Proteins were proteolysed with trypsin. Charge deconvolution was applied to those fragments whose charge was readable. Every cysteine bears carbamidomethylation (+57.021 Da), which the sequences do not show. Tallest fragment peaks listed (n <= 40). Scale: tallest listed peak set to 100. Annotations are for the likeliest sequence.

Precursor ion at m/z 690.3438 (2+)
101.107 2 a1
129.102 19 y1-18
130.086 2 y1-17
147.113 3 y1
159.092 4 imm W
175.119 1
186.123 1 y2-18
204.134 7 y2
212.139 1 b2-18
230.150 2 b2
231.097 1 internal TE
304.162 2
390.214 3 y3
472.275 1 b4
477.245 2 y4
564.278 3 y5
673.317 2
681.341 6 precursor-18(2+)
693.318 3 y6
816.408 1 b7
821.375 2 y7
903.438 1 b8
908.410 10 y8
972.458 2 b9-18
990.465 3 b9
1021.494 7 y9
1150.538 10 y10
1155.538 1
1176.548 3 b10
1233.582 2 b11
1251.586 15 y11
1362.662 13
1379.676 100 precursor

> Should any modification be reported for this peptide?
No modifications to list.

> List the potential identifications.
#1 KTELSQESSWGK (0.99)

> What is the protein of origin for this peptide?
Coilin isoform X1 (LOC104236869, A0A1U7XEA1, Nicotiana sylvestris), residues 780 to 791 (shared; other genes: 2).

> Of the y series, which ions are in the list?
y1, y2, y3, y4, y5, y6, y7, y8, y9, y10 and y11.